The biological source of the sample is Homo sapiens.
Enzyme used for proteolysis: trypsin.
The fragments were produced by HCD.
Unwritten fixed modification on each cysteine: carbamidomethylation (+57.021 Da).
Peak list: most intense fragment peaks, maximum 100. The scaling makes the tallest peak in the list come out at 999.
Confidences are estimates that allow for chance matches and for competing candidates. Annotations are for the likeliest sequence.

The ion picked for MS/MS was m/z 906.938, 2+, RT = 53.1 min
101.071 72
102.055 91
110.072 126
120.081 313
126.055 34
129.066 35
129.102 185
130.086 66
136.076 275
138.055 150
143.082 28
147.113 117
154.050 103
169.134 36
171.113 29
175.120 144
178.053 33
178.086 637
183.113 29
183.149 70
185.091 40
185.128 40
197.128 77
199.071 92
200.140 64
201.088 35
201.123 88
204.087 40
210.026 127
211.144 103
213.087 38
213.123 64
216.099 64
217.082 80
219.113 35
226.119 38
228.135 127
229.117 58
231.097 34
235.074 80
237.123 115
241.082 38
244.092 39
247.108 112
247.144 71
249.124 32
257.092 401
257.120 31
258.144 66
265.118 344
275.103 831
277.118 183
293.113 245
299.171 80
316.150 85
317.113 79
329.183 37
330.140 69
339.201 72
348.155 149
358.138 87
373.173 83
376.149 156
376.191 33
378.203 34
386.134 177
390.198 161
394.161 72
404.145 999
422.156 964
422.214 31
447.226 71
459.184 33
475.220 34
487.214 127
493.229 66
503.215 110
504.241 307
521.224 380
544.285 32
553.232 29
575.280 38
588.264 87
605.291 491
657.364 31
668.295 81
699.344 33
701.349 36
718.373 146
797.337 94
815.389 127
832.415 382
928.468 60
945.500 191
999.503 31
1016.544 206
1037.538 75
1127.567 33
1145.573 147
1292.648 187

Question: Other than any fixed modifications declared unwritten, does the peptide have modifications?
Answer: Yes. On the peptide: acetylation on the N-terminus.

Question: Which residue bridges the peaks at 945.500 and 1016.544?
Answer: Gap of 71.044 observed, consistent with residue mass 71.037 for alanine (A).

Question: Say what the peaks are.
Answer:
147.11  y1 +K
390.20  y3 +NE
504.24  y4 +N
605.29  y5 +T
718.37  y6 +I
832.42  y7 +N
945.50  y8 +I
1016.54  y9 +A
1145.57  y10 +E
1292.65  y11 +F
293.11  b2 +(+42.01)-YS
422.16  b3 +E
521.22  b4 +V
668.30  b5 +F
797.34  b6 +E
129.10  y1-H2O
130.09  y1-NH3
258.14  y2-H2O
373.17  y3-NH3
487.21  y4-NH3
588.26  y5-NH3
701.35  y6-NH3
815.39  y7-NH3
928.47  y8-NH3
999.50  y9-NH3
1127.57  y10-H2O
275.10  b2-H2O
404.15  b3-H2O
503.22  b4-H2O
178.09  a1
265.12  a2
394.16  a3
493.23  a4
185.13  internal AI
199.07  internal SE-H2O
200.14  internal IN-CO
201.09  internal EA
201.12  internal EV-CO
216.10  internal TN
217.08  internal SE
228.14  internal IN
229.12  internal EV
244.09  internal NE
247.14  internal VF
249.12  internal FE-CO
277.12  internal FE
299.17  internal AIN
316.15  internal SEV
329.18  internal NIT
330.14  internal TNN
348.16  internal FEA
358.14  internal NNE
447.23  internal VFEA
459.18  internal TNNE
102.06  E immonium
120.08  F immonium
136.08  Y immonium

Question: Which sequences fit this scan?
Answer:
1. (+42.01)-YSEVFEAINITNNEK [high, 99%]

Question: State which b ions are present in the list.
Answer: b2, b3, b4, b5 and b6.

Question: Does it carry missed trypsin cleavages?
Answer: None present.

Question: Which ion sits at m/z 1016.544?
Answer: The ion y9 gives the peak at m/z 1016.544; it corresponds to the last 9 residues (AINITNNEK), charge 1+.